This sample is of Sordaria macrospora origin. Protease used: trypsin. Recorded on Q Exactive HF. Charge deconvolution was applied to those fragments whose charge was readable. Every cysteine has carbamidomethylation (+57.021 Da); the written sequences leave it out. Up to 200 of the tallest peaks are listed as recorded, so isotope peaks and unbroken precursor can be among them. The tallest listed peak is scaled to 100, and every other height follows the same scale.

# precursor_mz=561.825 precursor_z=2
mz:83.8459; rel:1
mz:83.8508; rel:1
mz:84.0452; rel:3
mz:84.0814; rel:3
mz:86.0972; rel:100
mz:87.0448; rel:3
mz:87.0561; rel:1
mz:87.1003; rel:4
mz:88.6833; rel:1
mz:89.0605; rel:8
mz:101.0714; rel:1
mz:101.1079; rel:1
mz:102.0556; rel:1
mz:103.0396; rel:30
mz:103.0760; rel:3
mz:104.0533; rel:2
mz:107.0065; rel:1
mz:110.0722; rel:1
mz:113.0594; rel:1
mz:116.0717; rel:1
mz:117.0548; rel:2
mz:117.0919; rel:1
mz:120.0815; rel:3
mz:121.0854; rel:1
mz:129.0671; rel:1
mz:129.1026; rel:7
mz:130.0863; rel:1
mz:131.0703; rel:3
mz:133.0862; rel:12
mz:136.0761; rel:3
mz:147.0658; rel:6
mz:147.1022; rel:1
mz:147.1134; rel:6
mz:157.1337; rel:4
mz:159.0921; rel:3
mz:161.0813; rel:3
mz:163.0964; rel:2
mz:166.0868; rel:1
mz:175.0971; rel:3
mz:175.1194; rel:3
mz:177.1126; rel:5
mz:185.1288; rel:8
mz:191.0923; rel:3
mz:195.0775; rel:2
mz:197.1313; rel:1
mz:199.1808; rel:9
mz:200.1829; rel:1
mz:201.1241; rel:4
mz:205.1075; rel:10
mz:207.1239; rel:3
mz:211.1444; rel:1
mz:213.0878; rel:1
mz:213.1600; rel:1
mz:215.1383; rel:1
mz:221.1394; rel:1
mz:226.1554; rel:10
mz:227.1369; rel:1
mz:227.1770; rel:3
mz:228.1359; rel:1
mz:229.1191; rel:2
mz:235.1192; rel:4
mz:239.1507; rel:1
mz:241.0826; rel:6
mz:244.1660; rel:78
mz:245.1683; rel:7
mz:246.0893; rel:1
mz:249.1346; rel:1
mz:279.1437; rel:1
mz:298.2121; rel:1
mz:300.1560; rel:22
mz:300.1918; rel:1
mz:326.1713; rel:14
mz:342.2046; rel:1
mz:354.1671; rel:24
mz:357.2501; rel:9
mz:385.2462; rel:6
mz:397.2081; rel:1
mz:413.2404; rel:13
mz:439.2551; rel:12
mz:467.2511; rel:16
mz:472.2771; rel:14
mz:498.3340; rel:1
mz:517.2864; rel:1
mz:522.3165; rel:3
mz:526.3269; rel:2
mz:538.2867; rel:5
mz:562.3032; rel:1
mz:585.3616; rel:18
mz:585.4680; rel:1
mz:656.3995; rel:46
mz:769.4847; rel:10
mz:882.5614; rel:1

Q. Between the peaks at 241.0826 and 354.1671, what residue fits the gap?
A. The interval measures 113.0845 and matches leucine or isoleucine (L/I), residue mass 113.0841.

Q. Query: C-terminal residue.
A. K, that is, lysine.

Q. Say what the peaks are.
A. 147.1134 (y1) | 244.1660 (y2) | 357.2501 (y3) | 472.2771 (y4) | 585.3616 (y5) | 656.3995 (y6) | 769.4847 (y7) | 385.2462 (y7^2) | 882.5614 (y8) | 241.0826 (b2) | 354.1671 (b3) | 467.2511 (b4) | 538.2867 (b5) | 129.1026 (y1-18) | 130.0863 (y1-17) | 226.1554 (y2-18) | 227.1369 (y2-17) | 84.0452 (a1) | 213.0878 (a2) | 326.1713 (a3) | 439.2551 (a4) | 157.1337 (int. IA-28) | 185.1288 (int. IA) | 199.1808 (int. II-28) | 201.1241 (int. ID-28) | 211.1444 (int. IP) | 227.1770 (int. II) | 229.1191 (int. ID) | 298.2121 (int. IIA) | 300.1560 (int. AID) | 342.2046 (int. IDI) | 413.2404 (int. IAID) | 84.0814 (imm. K-17) | 86.0972 (imm. L/I) | 101.0714 (imm. Q) | 101.1079 (imm. K) | 102.0556 (imm. E) | 87.1003 (imm. L/I M+1) | 200.1829 (int. II-28 M+1) | 245.1683 (y2 M+1)

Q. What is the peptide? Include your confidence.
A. (-17.03)-QEIIAIDIPK
Confidence: 0.99

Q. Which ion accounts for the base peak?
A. Peak at m/z 86.0972, assigned imm. L/I: the immonium ion of leucine or isoleucine.

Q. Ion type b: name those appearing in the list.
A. b2, b3, b4 and b5.